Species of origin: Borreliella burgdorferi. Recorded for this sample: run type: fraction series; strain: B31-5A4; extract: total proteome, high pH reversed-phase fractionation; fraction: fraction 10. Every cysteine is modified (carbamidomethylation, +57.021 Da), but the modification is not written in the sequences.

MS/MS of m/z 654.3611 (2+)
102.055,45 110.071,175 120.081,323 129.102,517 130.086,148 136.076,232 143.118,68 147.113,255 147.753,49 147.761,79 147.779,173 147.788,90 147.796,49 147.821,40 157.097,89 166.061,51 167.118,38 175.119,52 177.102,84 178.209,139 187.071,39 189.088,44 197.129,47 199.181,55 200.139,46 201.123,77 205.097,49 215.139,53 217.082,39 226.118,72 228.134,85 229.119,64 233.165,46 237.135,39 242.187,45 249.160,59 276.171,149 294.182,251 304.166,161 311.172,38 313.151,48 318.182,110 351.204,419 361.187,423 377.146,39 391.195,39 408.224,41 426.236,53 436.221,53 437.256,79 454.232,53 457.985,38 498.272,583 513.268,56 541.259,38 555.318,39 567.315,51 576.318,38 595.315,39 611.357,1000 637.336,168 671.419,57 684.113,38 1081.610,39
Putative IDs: {"AKHM[+15.9949]GRLNHVK picked at isotope +1": "90%"}
Neutral mass: 1306.708 Da (M+1 peak)
Order taken from the database: A1-K2, H3-G5, R6-V10
Assignments: 147.113: y1, 200.139: b2, 541.259: b5, 129.102: y1-H2O, 130.086: y1-NH3, 454.232: b8-NH3²⁺, 513.268: a5, 110.071: immonium H